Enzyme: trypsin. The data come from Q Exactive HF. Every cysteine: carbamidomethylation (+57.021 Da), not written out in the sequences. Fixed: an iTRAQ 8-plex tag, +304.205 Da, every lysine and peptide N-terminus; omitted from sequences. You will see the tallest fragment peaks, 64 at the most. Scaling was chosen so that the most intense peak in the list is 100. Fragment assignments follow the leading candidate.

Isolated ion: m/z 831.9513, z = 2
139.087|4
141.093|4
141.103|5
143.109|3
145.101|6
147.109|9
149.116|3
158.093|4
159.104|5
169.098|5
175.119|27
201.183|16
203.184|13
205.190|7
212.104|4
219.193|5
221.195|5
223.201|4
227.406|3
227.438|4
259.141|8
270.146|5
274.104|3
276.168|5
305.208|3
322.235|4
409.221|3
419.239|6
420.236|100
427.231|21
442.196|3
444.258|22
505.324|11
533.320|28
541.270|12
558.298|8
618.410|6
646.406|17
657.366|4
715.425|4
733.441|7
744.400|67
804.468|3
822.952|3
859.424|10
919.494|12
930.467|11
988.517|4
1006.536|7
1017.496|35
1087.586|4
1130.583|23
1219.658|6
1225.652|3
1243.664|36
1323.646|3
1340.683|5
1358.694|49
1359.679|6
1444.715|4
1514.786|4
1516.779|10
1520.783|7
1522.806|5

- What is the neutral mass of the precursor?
  A neutral mass of 1661.888 Da follows from (m/z − 1.00728) × 2.

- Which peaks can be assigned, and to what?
  175.12 y_1 +R, 276.17 y_2 +T, 444.26 y_4 +PA, 558.30 y_5 +N, 657.37 y_6 +V, 744.40 y_7 +S, 859.42 y_8 +N(deam), 930.47 y_9 +A, 1017.50 y_10 +S, 1130.58 y_11 +L, 1243.66 y_12 +L, 420.24 b_1 +D, 533.32 b_2 +L, 646.41 b_3 +L, 733.44 b_4 +S, 804.47 b_5 +A, 919.49 b_6 +N(deam), 1006.54 b_7 +S, 1219.66 b_9 +VN, 158.09 y_1-NH3, 259.14 y_2-NH3, 427.23 y_4-NH3, 541.27 y_5-NH3, 1225.65 y_12-H2O, 715.43 b_4-H2O, 988.52 b_7-H2O, 1087.59 b_8-H2O, 505.32 a_2, 618.41 a_3, 822.95 precursor-H2O++, 141.10 internal-PA-CO, 169.10 internal-PA, 212.10 internal-NP, 270.15 internal-PAT, 274.10 internal-SAN(deam)

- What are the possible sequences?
  1) DLLSAN(deam)SVNPATR [firm]